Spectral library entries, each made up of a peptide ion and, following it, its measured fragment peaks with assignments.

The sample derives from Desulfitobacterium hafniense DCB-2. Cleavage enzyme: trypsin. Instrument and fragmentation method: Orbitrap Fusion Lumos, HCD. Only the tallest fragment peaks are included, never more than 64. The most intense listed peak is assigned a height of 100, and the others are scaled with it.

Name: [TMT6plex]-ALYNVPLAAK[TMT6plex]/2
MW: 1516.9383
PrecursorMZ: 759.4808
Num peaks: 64
106.402 3
112.823 3
121.468 3
136.077 4 imm. Y
139.897 4
158.941 4
163.132 3
172.773 4
173.150 5
178.253 47
179.025 3
183.151 6
188.160 6
192.897 4
198.804 4
213.346 4
223.133 4
227.260 4
230.172 88 whole tag
230.179 8
246.309 5
273.214 22 a1
278.115 6 internal-YN
282.183 7 internal-PLA
301.209 65 b1
301.220 5
315.261 5
343.258 7
359.880 5
376.279 28 y1
386.299 13 a2
390.592 4
395.599 4
401.349 4
414.295 44 b2
447.316 26 y2
451.336 5
518.354 22 y3
534.559 5
549.364 10 a3
574.374 5
577.359 34 b3
663.405 15 a4
691.403 100 b4
717.672 5
728.492 97 y5
753.590 5
762.422 5
762.476 23 a5
790.472 41 b5
877.613 5
931.830 5
941.605 8 y7
1000.609 7 b7
1078.936 6
1104.667 17 y8
1115.639 7
1155.422 5
1256.155 6
1289.562 5
1359.826 7
1360.834 10
1362.829 7
1432.573 6
Est. probability: 99%

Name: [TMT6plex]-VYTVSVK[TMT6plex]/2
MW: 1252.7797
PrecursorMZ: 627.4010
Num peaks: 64
110.072 1
136.076 4 imm. Y
173.129 1 internal-TV-CO
173.150 5
175.120 2
175.157 2
176.160 4
176.167 1
178.253 8
186.154 6
188.161 7
188.167 2
201.124 1 internal-TV
218.151 2
221.161 2
222.158 1
229.168 2
230.171 100 whole tag
230.178 6
235.084 4
237.125 2 internal-YT-CO
247.109 3 internal-YT-H2O
252.110 5
265.120 4 internal-YT
270.146 2
301.245 26 a1
313.246 2
328.257 2
329.241 28 b1
331.257 1
346.178 3
376.278 44 y1
404.253 1
433.211 2
464.310 4 a2
475.348 9 y2
492.305 18 b2
513.338 8
523.323 3
549.328 5
562.380 21 y3
565.358 5 a3
575.343 5 b3-H2O
592.344 1
593.354 21 b3
610.355 8
661.449 8 y4
664.428 4 a4
674.412 3 b4-H2O
692.423 9 b4
751.460 2 a5
761.444 6 b5-H2O
762.497 8 y5
779.455 10 b5
860.514 3 b6-H2O
878.523 2 b6
896.534 2
925.562 15 y6
1024.630 4
1064.657 2
1095.670 8
1096.668 8
1098.677 7
1099.675 7
Est. probability: 99%

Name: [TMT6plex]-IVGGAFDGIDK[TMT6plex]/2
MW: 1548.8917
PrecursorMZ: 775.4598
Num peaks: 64
120.082 5 imm. F
133.044 2
173.151 4
175.120 4
176.161 4
183.151 3
186.154 4
188.161 6
205.066 4
229.169 2
230.172 100 whole tag
230.179 5
248.150 4
276.104 2
283.668 3
315.262 32 a1
326.174 3
334.193 2
342.273 3
343.257 45 b1
348.190 9
367.233 6
376.279 48 y1
377.116 3
397.725 4
414.332 5 a2
438.271 3
442.327 20 b2
491.307 14 y2
495.292 5
499.349 9 b3
556.371 12 b4
566.330 6
579.341 2
599.414 8 a5
604.392 4 y3
627.408 13 b5
661.414 42 y4
667.379 3
695.374 17
746.483 3
766.451 4 precursor-H2O++
794.443 11
805.438 4
889.506 34 b7
902.491 21
907.528 5
923.512 9 y6
946.528 12 b8
966.490 4
994.549 4 y7
1031.618 4 a9
1051.571 6 y8
1059.613 6 b9
1108.593 22 y9
1174.640 15 b10
1192.651 4
1207.662 22 y10
1320.747 6
1374.766 2
1391.787 12
1392.784 14
1394.793 11
1395.792 11
Est. probability: 99%